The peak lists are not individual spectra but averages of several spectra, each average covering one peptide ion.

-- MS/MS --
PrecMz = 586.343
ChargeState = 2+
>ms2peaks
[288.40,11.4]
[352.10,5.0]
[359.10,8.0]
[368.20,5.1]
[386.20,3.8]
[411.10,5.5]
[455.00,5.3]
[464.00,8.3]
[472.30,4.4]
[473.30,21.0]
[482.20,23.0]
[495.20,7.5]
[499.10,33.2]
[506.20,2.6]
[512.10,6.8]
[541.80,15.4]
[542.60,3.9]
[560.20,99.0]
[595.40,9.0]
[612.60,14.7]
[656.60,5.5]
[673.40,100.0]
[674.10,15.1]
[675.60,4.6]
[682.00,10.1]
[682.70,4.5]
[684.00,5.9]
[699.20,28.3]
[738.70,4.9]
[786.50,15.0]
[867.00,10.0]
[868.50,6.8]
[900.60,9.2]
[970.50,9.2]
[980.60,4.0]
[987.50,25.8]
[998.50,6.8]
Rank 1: ALSNLLSNALR (prob. 0.99)
Molecular formula: C50H90N16O16
Share of listed intensity explained: 78%
Residues the ladder does not order: A1-L2, L10-R11
Ion assignments:
m/z 288.40: y2
m/z 359.10: y3
m/z 368.20: b4-18
m/z 386.20: b4
m/z 473.30: y4
m/z 482.20: b5-17
m/z 499.10: b5
m/z 541.80: y10-18^2
m/z 560.20: y5
m/z 595.40: b6-17
m/z 612.60: b6
m/z 673.40: y6
m/z 699.20: b7
m/z 786.50: y7
m/z 900.60: y8
m/z 970.50: y9-17
m/z 980.60: b10-17
m/z 987.50: y9

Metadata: Species: Escherichia coli. For these spectra the fragmentation method was CID. Expect fragment mass errors of up to 0.5 m/z.